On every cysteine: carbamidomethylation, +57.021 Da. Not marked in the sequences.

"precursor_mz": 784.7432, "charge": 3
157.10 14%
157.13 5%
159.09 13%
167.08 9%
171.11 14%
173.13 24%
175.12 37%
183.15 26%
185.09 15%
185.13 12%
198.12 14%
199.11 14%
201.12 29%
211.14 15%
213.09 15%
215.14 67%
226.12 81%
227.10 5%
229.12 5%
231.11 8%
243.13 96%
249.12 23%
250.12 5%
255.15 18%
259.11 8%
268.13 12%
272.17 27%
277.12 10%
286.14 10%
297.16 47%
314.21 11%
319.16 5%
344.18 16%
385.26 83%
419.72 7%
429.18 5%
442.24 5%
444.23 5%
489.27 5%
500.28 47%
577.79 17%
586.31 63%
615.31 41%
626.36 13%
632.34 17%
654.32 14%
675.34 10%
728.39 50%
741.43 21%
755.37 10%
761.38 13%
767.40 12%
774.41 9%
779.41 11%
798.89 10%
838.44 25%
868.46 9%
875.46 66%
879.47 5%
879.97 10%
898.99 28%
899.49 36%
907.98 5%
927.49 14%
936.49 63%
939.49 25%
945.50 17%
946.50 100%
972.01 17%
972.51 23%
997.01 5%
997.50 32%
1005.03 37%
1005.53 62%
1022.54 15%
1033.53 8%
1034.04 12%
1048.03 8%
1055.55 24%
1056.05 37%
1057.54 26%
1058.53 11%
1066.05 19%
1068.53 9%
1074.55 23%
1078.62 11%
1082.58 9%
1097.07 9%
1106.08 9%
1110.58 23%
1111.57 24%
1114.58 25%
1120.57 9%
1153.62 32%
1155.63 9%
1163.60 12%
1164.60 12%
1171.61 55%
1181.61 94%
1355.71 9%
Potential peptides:
* LETPDGRLDLAPQAFLDDLPR, almost certain, 99%
Precursor mass error: -1.8 ppm
Share of listed intensity explained: 67%
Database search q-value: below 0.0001
Taxon: Ruegeria pomeroyi
Precursor neutral mass: 2351.208 Da
What each peak is: 946.50 = y8, 243.13 = b2, 1181.61 = b11, 385.26 = y3, 226.12 = internal-PQ, 215.14 = a2, 875.46 = y7, 586.31 = y10^2+, 1005.53 = y18^2+ isotope, 1171.61 = y10, 728.39 = y6, 297.16 = internal-APQ, 500.28 = y4, 615.31 = y5, 1005.03 = y18^2+, 1056.05 = y19^2+ isotope, 175.12 = y1, 899.49 = y16^2+ isotope, 997.50 = b9, 1153.62 = a11, 201.12 = internal-LD-28, 898.99 = y16^2+, 272.17 = y2, 183.15 = internal-LP-28, 1055.55 = y19^2+, 1110.58 = b10, 255.15 = y2-17, 577.79 = y10-17^2+, 344.18 = b3, 185.09 = internal-PD-28, 211.14 = internal-LP, 213.09 = internal-PD, 199.11 = internal-TP, 198.12 = internal-PQ-28, 654.32 = internal-PDGRLD, 171.11 = internal-TP-28, 185.13 = internal-LA, 1164.60 = b11-18 isotope, 1163.60 = b11-18, 1082.58 = a10, 157.13 = internal-LA-28, 229.12 = internal-LD, 442.24 = internal-DGRL, 444.23 = internal-PQAF

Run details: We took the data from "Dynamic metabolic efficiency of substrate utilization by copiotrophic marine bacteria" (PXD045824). The study's record names Alteromonas macleodii and Ruegeria pomeroyi DSS-3. Conditions of this sample: strain: DSS-3; material: cells; medium: acetate. Digestion protease: trypsin. The peptides were measured on Orbitrap Fusion.